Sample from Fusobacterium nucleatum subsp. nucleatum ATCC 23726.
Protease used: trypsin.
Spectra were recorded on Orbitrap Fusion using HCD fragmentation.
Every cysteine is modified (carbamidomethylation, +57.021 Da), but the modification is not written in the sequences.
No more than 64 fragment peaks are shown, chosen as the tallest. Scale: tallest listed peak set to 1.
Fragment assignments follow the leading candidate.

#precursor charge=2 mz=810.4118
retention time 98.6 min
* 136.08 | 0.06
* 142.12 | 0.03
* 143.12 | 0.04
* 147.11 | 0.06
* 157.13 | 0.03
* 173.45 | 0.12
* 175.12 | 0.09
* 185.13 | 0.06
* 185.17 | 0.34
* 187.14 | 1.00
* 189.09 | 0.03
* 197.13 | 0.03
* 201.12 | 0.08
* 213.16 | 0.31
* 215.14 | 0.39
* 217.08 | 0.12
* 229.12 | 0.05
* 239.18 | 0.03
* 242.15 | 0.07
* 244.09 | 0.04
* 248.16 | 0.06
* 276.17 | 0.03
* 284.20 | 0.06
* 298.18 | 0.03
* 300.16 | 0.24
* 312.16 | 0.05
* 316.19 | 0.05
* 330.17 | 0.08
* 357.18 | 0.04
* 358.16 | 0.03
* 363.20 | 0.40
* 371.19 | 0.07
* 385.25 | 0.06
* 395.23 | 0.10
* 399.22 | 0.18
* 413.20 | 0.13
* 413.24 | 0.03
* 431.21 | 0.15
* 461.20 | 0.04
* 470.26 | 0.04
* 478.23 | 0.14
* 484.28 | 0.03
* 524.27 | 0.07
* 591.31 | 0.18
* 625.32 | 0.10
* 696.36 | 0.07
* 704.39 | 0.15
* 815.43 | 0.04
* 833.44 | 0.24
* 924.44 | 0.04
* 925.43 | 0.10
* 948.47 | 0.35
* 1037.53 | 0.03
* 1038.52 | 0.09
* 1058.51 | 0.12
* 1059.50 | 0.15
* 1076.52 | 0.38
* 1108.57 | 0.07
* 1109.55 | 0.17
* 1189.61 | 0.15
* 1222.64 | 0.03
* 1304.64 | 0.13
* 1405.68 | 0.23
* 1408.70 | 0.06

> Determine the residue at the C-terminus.
It is arginine (R).

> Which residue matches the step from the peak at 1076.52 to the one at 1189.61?
The residue matching the gap of 113.09 is leucine or isoleucine (L/I), residue mass 113.08.

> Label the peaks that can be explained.
175.12: y1, 276.17: y2, 363.20: y3, 478.23: y4, 591.31: y5, 704.39: y6, 833.44: y7, 948.47: y8, 1076.52: y9, 1189.61: y10, 1304.64: y11, 1405.68: y12, 215.14: b2, 316.19: b3, 431.21: b4, 461.20: y4-NH3, 815.43: y7-H2O, 1058.51: y9-H2O, 1059.50: y9-NH3, 197.13: b2-H2O, 298.18: b3-H2O, 413.20: b4-H2O, 187.14: a2, 189.09: internal ST, 201.12: internal DI-CO, 217.08: internal TD, 229.12: internal DI, 242.15: internal IQ, 244.09: internal QD, 312.16: internal ITD-H2O, 330.17: internal ITD, 357.18: internal DIQ, 358.16: internal DEI

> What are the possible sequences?
TITDIQDEILDSTR (very strong)
Probably co-isolated: VLADIALNNATEFTK/2 at m/z 810.44, with 147.11: y1, 213.16: b2, 248.16: y2, 284.20: b3, 395.23: y3, 399.22: b4, 524.27: y4, 625.32: y5, 696.36: y6, 924.44: y8, 1037.53: y9, 1108.57: y10